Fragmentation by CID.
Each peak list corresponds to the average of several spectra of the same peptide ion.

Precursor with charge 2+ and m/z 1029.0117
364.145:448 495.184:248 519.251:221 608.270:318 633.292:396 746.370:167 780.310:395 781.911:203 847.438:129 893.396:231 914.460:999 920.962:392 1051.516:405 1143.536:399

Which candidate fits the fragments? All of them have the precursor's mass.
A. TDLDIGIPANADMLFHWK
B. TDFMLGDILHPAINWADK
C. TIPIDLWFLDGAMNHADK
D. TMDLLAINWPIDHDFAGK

B; TDFMLGDILHPAINWADK. The matched b and y ions number 1 for A, 14 for B, 0 for C and 0 for D.

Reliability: almost certain, 99%
Peak identities:
914.46: y8
364.15: b3
1051.52: y9
1143.54: b10
633.29: y5
780.31: b7
920.96: y16 2+
608.27: b5
495.18: b4
893.40: b8
519.25: y4
781.91: y14 2+
746.37: y6
847.44: y15 2+